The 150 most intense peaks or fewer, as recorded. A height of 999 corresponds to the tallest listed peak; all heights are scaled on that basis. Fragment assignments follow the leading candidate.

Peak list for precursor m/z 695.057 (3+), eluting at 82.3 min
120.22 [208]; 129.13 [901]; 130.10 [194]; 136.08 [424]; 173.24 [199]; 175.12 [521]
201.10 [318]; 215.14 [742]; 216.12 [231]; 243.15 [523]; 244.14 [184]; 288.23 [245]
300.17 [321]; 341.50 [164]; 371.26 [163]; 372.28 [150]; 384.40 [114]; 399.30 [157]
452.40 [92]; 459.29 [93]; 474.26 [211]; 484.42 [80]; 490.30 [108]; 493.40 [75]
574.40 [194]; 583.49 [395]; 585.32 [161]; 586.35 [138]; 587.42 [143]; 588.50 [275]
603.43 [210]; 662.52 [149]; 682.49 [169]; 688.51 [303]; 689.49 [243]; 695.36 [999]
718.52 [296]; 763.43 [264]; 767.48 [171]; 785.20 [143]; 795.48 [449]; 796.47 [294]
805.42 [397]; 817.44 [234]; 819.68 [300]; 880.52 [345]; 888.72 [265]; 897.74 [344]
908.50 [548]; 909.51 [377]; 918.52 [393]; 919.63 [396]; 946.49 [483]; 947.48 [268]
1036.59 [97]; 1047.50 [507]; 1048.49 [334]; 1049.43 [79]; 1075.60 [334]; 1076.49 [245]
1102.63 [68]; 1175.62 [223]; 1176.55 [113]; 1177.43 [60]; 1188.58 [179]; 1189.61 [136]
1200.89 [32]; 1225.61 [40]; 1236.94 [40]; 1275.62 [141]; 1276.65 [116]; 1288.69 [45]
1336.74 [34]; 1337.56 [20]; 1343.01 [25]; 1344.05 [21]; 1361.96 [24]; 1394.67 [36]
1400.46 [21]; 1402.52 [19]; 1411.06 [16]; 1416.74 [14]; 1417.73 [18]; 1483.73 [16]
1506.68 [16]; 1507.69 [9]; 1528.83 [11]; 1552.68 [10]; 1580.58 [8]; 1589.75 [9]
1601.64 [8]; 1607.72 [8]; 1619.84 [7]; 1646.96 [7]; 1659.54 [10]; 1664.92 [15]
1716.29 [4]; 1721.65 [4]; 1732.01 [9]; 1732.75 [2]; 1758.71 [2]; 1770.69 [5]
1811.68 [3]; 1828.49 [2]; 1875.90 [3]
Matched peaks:
175.12 y1
490.30 y4
603.43 y5
718.52 y6
805.42 y7
918.52 y8
1047.50 y9
1175.62 y10
588.50 y10^2+
1288.69 y11
136.08 b2^2+
399.30 b3
585.32 b5
682.49 b6
795.48 b7
908.50 b8
1036.59 b9
583.49 b10^2+
919.63 b16^2+
574.40 b10-H2O^2+
371.26 a3
767.48 a7
880.52 a8
946.49 b17-H2O^2+ or b17-NH3^2+
796.47 b7 isotope
909.51 b8 isotope
1048.49 y9 isotope
1176.55 y10 isotope
Assignment: LREEGPIIKEISDLMLAR
Match probability: 0.99
Mods: none; Monoisotopic mass: 2082.1507 Da; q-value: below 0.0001; From protein: Rho guanine nucleotide exchange factor 11 (ARHGEF11, O15085); Residues: 799-816; Order not fixed by the main ion series: L1-R2, E4-G5, M15-L16

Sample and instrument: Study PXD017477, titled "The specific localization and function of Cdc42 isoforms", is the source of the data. The specimen is from Homo sapiens. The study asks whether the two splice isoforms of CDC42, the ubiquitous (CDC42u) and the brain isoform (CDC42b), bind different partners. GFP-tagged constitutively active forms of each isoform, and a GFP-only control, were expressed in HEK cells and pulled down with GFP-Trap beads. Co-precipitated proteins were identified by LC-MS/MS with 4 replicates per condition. Sample conditions: strain: HEK; material: cell lysate; extract: GFP-Trap immunoprecipitation, on-bead trypsin/LysC digest; time: 2 days after transfection. The proteins were cleaved with trypsin. The fragmentation method was HCD, and the measurements were made on Orbitrap Fusion. Fragment m/z values are accurate only to about 0.5.